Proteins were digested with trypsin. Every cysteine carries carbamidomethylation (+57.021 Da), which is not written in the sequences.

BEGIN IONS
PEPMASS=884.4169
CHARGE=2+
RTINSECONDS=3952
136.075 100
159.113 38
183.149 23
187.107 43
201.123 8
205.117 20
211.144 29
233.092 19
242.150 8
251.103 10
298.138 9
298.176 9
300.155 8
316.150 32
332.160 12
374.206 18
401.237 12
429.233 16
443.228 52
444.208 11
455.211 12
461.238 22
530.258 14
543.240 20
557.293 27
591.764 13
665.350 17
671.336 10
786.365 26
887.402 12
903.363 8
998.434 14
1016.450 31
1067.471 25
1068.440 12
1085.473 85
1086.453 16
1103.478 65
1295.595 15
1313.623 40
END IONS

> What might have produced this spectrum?
LSDLQNDTESPLYSVS (0.99)

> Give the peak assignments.
136.075 = imm(Y), 1085.473 = b10-H2O, 1103.478 = b10, 187.107 = y2-H2O, 1313.623 = b12, 316.150 = b3, 1016.450 = b9, 211.144 = int(PL), 557.293 = b5, 786.365 = b7, 183.149 = int(PL-CO), 461.238 = int(SPLY), 205.117 = y2, 233.092 = int(YS-H2O), 374.206 = int(PLY), 665.350 = y6, 1086.453 = b10-NH3, 429.233 = b4, 1295.595 = b12-H2O, 998.434 = b9-H2O, 401.237 = a4, 455.211 = y4, 887.402 = b8, 444.208 = int(SDLQ), 671.336 = b6, 251.103 = int(YS), 298.138 = b3-H2O, 298.176 = int(SPL), 242.150 = int(LQ), 201.123 = b2

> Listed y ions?
y2, y4 and y6.